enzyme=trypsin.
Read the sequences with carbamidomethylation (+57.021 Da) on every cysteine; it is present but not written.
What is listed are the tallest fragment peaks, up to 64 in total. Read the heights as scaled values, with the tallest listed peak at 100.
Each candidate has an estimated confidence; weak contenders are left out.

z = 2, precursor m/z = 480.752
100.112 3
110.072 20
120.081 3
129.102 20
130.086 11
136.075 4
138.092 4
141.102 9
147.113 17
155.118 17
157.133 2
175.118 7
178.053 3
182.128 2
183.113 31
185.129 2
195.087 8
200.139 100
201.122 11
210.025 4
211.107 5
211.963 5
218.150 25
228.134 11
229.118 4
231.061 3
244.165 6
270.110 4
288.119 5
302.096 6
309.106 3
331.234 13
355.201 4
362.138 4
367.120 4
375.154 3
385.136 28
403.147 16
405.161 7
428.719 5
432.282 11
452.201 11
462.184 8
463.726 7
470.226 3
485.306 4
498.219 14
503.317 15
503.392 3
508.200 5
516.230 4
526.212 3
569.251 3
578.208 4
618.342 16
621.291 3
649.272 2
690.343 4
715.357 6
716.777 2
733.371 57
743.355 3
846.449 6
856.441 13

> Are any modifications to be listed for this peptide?
Negative.

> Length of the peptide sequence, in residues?
9 residues in total.

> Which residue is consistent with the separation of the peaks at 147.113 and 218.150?
Taking the difference yields 71.037, in agreement with alanine (A), residue mass 71.037.

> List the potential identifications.
NLDDATIAK
How sure: confident, 99%
Other contenders: none close

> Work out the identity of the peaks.
a2 200.139, y7 733.371, y2 218.150, y1-H2O 129.102, y1 147.113, y6 618.342, internal DDAT 403.147, y5 503.317, y3 331.234, y1-NH3 130.086, y4 432.282, b2 228.134, y2-NH3 201.122, y8 846.449, y7-H2O 715.357, internal DDA 302.096, b2-NH3 211.107, internal DAT 288.119, internal LD 229.118, internal DAT-H2O 270.110, y5-H2O 485.306, b7 743.355, internal DD 231.061, internal IA 185.129, internal IA-CO 157.133